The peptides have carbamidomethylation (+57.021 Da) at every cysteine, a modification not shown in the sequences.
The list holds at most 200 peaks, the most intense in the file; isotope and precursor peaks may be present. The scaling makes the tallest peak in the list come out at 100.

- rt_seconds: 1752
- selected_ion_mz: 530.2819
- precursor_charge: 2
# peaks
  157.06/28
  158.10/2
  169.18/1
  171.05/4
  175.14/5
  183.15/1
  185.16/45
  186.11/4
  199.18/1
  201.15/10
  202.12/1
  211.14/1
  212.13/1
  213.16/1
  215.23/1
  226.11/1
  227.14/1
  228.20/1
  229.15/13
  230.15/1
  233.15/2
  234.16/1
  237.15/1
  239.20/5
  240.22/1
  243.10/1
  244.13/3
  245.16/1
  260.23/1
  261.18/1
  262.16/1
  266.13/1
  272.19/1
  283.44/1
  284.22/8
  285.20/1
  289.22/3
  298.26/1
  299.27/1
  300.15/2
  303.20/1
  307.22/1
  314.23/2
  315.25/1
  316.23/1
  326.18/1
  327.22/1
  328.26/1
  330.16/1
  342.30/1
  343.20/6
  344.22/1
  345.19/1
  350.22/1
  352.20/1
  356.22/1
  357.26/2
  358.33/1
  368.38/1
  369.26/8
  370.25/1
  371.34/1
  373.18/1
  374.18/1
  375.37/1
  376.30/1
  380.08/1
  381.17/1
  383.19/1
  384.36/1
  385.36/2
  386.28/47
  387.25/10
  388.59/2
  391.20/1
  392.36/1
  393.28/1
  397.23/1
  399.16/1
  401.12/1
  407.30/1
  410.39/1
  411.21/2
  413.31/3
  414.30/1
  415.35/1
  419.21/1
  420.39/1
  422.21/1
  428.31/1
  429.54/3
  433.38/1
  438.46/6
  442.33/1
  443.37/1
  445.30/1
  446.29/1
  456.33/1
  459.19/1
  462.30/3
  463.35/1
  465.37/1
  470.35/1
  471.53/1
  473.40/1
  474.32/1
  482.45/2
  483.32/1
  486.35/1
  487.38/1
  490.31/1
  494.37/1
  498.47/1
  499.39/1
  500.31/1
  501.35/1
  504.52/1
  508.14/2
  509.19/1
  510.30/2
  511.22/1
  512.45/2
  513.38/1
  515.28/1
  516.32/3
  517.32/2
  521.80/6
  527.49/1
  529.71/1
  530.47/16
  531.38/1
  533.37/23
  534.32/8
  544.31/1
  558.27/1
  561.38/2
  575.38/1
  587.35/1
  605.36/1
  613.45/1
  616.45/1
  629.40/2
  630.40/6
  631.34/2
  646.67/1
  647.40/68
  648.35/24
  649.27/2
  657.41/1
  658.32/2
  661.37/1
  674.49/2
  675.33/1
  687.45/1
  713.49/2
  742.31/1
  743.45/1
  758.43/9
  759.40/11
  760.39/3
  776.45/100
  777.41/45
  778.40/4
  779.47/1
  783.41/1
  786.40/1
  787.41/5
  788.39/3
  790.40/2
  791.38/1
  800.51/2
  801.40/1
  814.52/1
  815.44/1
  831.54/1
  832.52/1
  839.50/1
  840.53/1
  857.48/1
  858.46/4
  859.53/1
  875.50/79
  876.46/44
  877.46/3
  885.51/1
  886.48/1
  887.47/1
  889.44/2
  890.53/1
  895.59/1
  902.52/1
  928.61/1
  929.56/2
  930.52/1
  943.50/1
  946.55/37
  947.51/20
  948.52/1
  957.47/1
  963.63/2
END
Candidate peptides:
1. LAVENFPNR [50%]
2. IAVENFPNR [50%]
Mass alone cannot separate the I and L versions.
Ion assignments for the first candidate: y1 175.14; y2 289.22; y3 386.28; y4 533.37; y5 647.40; y6 776.45; y7 875.50; y7++ 438.46; y8 946.55; b2 185.16; b3 284.22; b4 413.31; y3-NH3 369.26; y4-NH3 516.32; y5-H2O 629.40; y5-NH3 630.40; y6-H2O 758.43; y6-NH3 759.40; y7-NH3 858.46; b5-NH3 510.30; a4 385.36; a2 or y1-H2O 157.06; y3-NH3 M+1 370.25; y3 M+1 387.25; b5-NH3 M+1 511.22; y4 M+1 534.32; y5-NH3 M+1 631.34; y5 M+1 648.35; y6-NH3 M+1 760.39; y6 M+1 777.41; y7-NH3 M+1 859.53; y7 M+1 876.46; y8 M+1 947.51

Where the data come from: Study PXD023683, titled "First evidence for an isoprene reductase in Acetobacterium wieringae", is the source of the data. The sample: organism: enrichment culture (Acetobacterium wieringae and Comamonas sp.); material: cells; medium: H2/bicarbonate minimal medium; treatment: isoprene; time: 10 days. Cleaved with trypsin. How were the spectra acquired? On Orbitrap Fusion Lumos, using HCD. Fragment masses are of low resolution, good to about 0.5 m/z.